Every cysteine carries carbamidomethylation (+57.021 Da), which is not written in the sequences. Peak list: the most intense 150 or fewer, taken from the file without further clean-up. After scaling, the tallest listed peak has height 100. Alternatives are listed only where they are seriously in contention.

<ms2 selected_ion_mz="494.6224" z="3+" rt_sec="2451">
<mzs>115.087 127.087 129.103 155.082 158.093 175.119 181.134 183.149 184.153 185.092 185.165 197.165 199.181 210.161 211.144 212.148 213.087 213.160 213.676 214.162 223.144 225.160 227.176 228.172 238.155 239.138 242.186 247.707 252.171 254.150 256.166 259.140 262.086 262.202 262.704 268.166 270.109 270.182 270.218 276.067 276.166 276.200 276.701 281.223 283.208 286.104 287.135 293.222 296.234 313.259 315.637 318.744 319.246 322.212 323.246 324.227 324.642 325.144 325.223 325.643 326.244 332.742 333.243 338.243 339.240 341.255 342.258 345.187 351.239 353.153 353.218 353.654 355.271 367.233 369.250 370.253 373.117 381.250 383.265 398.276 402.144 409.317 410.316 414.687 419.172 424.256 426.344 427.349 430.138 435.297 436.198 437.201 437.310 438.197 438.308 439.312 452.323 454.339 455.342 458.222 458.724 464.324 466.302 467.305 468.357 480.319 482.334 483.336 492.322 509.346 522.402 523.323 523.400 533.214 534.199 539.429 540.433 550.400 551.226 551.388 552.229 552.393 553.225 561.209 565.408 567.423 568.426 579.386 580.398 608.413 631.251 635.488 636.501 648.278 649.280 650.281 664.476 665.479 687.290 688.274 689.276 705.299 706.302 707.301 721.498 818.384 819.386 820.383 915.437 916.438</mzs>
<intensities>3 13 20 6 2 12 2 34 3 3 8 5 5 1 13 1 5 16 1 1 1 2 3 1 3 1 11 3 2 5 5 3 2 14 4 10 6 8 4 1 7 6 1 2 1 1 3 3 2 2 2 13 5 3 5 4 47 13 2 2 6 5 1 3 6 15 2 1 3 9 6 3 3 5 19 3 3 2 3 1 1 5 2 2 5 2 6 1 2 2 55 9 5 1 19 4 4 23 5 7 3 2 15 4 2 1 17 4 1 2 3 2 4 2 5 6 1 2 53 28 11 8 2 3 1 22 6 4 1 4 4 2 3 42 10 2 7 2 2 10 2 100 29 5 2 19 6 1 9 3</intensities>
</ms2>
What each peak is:
175.119  y1
276.166  y2
436.198  y3
551.226  y4
648.278  y5
324.642  y5++
705.299  y6
353.153  y6++
818.384  y7
915.437  y8
458.222  y8++
242.186  b2
341.255  b3
454.339  b4
567.423  b5
664.476  b6
332.742  b6++
158.093  y1-NH3
259.140  y2-NH3
419.172  y3-NH3
533.214  y4-H2O
534.199  y4-NH3
631.251  y5-NH3
315.637  y5-H2O++
687.290  y6-H2O
688.274  y6-NH3
225.160  b2-NH3
323.246  b3-H2O
324.227  b3-NH3
437.310  b4-NH3
550.400  b5-NH3
313.259  a3
426.344  a4
539.429  a5
127.087  internal GP-CO
155.082  internal GP
183.149  internal IP-CO
185.092  internal PD-CO
185.165  internal VL-CO
199.181  internal LI-CO
211.144  internal IP
213.087  internal PD
213.160  internal VL
227.176  internal LI
228.172  internal KV
262.086  internal CT
268.166  internal PLG
270.109  internal GPD
276.067  internal DC
326.244  internal VLI
373.117  internal PDC
381.250  internal IPLG
430.138  internal GPDC
184.153  internal IP-CO M+1
212.148  internal IP M+1
214.162  internal VL M+1
325.144  y5++ M+1
325.643  y5++ M+2
333.243  b6++ M+1
342.258  b3 M+1
353.654  y6++ M+1
427.349  a4 M+1
437.201  y3 M+1
455.342  b4 M+1
458.724  y8++ M+1
540.433  a5 M+1
552.229  y4 M+1
568.426  b5 M+1
649.280  y5 M+1
650.281  y5 M+2
665.479  b6 M+1
689.276  y6-NH3 M+1
706.302  y6 M+1
707.301  y6 M+2
819.386  y7 M+1
820.383  y7 M+2
916.438  y8 M+1
Sequences that fit: {"LKVLIPLGPDCTR": 0.98}
Mods: only the fixed ones | Elemental formula: C66H116N18O18S | Calculated monoisotopic mass: 1480.8436 Da | Precursor error: +1.2 ppm | Bond coverage: 11 of 12 | Order taken from the database: L1-K2

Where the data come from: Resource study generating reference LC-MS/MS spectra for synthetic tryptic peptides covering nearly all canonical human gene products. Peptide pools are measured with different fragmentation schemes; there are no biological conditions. Experimental condition: run type: standard. Method used for fragmentation: HCD. Source: synthetic peptides.